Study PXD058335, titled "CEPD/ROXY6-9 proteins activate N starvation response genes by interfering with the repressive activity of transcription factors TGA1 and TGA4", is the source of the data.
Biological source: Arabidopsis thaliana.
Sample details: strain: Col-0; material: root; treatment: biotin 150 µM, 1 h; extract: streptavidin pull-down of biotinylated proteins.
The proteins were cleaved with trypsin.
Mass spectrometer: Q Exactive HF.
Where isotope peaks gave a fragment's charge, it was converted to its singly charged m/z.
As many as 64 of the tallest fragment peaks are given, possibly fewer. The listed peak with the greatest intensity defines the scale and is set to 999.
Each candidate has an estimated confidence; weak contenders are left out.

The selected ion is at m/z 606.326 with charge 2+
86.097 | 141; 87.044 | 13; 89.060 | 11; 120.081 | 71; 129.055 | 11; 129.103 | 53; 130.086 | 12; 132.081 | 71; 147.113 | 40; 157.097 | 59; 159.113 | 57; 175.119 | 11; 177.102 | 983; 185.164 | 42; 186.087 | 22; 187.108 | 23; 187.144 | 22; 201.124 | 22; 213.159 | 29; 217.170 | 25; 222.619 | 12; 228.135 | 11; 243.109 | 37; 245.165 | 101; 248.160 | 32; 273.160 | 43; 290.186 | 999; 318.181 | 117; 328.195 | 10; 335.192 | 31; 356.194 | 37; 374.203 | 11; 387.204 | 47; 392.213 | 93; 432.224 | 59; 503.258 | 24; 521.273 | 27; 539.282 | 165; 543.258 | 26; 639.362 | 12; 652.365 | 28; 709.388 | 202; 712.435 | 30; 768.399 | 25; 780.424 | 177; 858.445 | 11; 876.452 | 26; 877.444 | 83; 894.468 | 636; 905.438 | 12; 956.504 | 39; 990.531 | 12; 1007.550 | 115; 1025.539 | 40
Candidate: [Carbamidomethyl]-FLNAGIFGSTK
Match confidence: probable, 85%
Could also be: something else (unlikely, 15%)
Elemental formula: C56H86N14O16 | Matched intensity: 83% | Bonds covered: 10 of 10 | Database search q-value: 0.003 | Protein: Phenylalanine ammonia-lyase 1 (PAL1, P35510) | Protein's organism: Arabidopsis thaliana | Observed mass: 1210.637 Da | Order not fixed by the main ion series: none
Peak assignments: 86.097 = immonium L/I, 120.081 = immonium F, 129.103 = y1-H2O, 130.086 = y1-NH3, 147.113 = y1, 177.102 = a1, 186.087 = internal-NA, 228.135 = internal-LN, 243.109 = internal-NAG, 248.160 = y2, 290.186 = a2, 318.181 = b2, 335.192 = y3, 356.194 = internal-LNAG, 374.203 = y4-H2O, 392.213 = y4, 432.224 = b3, 503.258 = b4, 521.273 = y5-H2O, 539.282 = y5, 543.258 = b5-NH3, 652.365 = y6, 709.388 = y7, 780.424 = y8, 876.452 = y9-H2O, 894.468 = y9, 990.531 = y10-NH3, 1007.550 = y10